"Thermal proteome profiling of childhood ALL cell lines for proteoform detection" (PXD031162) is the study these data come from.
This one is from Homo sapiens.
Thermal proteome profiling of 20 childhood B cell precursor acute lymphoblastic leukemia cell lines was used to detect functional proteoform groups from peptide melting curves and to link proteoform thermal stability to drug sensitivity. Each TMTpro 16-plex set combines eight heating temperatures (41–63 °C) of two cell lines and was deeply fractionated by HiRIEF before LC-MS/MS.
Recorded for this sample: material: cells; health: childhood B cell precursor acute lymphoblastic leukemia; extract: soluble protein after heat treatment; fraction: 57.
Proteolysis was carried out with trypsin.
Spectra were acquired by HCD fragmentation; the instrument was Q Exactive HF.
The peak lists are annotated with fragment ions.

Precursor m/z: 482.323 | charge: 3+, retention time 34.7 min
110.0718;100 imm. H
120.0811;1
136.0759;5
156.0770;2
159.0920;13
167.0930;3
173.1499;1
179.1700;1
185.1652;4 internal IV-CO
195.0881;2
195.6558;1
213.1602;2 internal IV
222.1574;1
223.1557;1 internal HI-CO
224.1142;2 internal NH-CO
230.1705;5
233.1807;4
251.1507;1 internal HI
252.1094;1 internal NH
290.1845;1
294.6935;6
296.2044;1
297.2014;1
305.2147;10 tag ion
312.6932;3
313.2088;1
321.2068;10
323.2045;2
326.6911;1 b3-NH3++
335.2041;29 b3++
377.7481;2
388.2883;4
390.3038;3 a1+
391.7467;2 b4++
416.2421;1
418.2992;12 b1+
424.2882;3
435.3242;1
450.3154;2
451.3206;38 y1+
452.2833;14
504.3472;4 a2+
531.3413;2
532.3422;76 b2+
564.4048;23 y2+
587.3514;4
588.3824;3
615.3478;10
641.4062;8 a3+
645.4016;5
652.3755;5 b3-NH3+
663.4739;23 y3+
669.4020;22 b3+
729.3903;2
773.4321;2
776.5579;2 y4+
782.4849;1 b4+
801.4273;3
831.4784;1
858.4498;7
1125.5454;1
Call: (+304.21)-INHIVLK(+304.21) - firm
Formula: C55[13C]14H119N13[15N]4O15 | Explained intensity: 73% | Backbone bonds with an ion: 6 of 6 | Protein match: E3 ubiquitin-protein ligase MYCBP2 (MYCBP2, O75592)